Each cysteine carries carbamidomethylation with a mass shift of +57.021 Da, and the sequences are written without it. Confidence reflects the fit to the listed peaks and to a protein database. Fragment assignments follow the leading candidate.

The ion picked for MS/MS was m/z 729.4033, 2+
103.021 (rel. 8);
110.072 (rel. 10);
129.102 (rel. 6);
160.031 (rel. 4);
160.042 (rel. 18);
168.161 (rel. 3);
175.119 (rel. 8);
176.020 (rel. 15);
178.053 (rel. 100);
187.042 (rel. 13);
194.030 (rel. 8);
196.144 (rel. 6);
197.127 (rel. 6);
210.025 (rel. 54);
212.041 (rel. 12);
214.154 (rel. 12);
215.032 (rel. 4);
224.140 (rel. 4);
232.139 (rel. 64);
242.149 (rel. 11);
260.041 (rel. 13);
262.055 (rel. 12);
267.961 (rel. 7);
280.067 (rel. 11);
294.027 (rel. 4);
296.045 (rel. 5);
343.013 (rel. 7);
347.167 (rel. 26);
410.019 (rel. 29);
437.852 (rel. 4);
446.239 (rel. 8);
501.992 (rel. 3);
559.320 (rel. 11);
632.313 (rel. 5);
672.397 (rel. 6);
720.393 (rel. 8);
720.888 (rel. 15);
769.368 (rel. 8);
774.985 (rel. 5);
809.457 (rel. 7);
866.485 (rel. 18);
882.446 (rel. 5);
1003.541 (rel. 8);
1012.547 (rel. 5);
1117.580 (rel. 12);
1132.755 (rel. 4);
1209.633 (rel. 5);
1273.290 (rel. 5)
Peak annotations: 175.12 is y1 +R; 232.14 is y2 +G; 347.17 is y3 +N(deam); 446.24 is y4 +V; 559.32 is y5 +L; 672.40 is y6 +I; 809.46 is y7 +H; 866.49 is y8 +G; 1003.54 is y9 +H; 1117.58 is y10 +N; 242.15 is b2 +QL; 224.14 is b2-H2O; 632.31 is b6-NH3; 769.37 is b7-NH3; 882.45 is b8-NH3; 1209.63 is b11-NH3; 214.15 is a2; 720.39 is precursor-H2O 2+; 720.89 is precursor-NH3 2+; 110.07 is imm H
Candidate: QLVNHGHILVN(deam)GR
How sure: 99%
Chemical formula: C63H104N22O18; Share of listed intensity explained: 40%; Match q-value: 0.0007; Protein match: Small ribosomal subunit protein uS4c (rps4, P56799); Position in protein: 109-121; Organism: Arabidopsis thaliana; Measured neutral mass: 1456.792 Da; Residues the ladder does not order: Q1-L2

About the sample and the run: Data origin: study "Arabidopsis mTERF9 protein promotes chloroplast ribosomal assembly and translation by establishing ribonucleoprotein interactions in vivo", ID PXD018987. The sample was sourced from Arabidopsis thaliana. The digesting enzyme was trypsin. Acquired on Q Exactive.